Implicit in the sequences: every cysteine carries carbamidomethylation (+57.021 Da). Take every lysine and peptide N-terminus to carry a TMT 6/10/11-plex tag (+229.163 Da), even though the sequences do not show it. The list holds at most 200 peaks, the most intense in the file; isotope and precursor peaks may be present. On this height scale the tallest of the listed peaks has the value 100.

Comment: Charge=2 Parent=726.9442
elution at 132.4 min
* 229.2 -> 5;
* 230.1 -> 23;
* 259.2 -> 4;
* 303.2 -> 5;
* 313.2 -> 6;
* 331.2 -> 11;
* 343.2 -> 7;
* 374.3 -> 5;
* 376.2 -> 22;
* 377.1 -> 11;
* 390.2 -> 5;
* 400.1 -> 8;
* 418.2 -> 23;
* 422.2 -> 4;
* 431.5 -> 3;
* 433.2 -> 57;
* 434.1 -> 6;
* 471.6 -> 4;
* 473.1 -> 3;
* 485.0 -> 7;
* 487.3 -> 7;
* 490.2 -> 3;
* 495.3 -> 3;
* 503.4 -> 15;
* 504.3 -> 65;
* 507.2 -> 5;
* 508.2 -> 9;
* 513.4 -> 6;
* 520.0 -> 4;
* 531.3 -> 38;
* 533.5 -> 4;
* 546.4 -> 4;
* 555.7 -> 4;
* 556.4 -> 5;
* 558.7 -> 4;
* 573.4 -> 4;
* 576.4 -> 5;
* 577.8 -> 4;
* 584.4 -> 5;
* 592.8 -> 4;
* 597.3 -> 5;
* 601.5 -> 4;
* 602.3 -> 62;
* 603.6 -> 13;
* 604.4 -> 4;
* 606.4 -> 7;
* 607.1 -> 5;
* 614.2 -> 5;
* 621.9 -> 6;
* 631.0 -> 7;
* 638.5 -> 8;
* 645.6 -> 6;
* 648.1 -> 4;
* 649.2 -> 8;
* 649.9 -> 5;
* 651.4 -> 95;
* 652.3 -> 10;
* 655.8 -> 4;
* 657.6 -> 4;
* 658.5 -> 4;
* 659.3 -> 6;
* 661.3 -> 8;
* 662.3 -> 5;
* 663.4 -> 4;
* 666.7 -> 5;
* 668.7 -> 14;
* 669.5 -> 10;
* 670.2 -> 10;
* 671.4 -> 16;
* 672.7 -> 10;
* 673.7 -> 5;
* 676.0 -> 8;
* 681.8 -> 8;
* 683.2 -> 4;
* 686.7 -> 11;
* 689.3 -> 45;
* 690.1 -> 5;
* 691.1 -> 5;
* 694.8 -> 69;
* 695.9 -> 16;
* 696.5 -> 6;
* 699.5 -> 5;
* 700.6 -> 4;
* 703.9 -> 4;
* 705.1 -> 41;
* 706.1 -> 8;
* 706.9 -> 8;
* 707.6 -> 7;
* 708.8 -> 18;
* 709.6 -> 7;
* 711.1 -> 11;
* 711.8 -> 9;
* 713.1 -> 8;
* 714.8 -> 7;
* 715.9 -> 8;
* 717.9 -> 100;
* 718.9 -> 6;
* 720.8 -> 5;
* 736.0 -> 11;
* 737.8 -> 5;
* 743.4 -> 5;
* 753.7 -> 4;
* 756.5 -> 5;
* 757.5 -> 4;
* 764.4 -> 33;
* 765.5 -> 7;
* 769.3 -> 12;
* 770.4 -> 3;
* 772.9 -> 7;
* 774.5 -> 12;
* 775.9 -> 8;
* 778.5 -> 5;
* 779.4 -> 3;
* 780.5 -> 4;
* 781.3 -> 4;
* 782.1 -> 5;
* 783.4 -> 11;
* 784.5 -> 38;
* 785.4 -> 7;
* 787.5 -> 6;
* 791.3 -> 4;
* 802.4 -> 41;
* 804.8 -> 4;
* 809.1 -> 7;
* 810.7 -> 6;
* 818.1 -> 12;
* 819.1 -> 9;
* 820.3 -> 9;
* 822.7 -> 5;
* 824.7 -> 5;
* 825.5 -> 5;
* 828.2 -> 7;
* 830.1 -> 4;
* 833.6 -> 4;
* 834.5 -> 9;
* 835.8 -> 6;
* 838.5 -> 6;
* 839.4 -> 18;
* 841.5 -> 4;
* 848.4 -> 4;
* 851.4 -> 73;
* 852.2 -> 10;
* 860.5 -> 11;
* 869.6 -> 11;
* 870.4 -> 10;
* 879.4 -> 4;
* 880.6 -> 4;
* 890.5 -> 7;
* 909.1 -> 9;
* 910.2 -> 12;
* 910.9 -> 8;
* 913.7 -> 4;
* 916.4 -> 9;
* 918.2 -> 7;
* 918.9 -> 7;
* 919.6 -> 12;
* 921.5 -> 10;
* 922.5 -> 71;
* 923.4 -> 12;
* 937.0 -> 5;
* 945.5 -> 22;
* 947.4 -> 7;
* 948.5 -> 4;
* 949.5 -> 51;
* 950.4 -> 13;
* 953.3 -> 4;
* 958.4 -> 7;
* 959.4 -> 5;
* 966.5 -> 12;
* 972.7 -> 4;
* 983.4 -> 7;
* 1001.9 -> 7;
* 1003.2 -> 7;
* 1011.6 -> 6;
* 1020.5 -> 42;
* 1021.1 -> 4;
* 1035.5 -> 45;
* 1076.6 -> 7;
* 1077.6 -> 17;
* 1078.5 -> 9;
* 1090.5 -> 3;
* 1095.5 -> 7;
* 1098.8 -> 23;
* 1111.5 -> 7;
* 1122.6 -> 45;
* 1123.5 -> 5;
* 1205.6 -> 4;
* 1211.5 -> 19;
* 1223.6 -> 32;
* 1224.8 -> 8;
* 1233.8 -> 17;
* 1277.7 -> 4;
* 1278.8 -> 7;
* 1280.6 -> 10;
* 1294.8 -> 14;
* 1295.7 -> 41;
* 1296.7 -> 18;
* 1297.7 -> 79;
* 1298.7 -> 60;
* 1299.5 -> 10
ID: TSLASLFAGK (very strong)
Elemental formula: C61[13C]8H115N13[15N]2O18; Calculated monoisotopic mass: 1451.8754 Da; Precursor mass error: -1.0 ppm; Measured neutral mass: 1451.874 Da
Annotation:
* 303.2 = a1
* 331.2 = b1
* 376.2 = y1
* 390.2 = a2
* 400.1 = b2-H2O
* 418.2 = b2
* 433.2 = y2
* 434.1 = y2 13C
* 503.4 = a3
* 504.3 = y3
* 531.3 = b3
* 602.3 = b4
* 651.4 = y4
* 652.3 = y4 13C
* 671.4 = b5-H2O
* 689.3 = b5
* 717.9 = p-H2O^2
* 764.4 = y5
* 765.5 = y5 13C
* 774.5 = a6
* 802.4 = b6
* 851.4 = y6
* 921.5 = a7
* 922.5 = y7
* 923.4 = y7 13C
* 949.5 = b7
* 950.4 = b7 13C
* 1020.5 = b8
* 1035.5 = y8
* 1077.6 = b9
* 1078.5 = b9 13C
* 1122.6 = y9
* 1123.5 = y9 13C

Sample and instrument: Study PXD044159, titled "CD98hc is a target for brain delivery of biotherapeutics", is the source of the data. This one is from Homo sapiens. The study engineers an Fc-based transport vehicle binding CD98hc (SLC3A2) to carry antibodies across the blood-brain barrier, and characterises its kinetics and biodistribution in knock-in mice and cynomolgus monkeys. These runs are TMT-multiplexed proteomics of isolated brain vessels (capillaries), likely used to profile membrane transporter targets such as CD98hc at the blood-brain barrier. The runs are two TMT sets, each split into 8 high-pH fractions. Enzymatic digestion was performed using trypsin. Mass spectrometer Orbitrap Fusion, fragmentation CID. The fragment scans are low resolution (about ±0.5 m/z).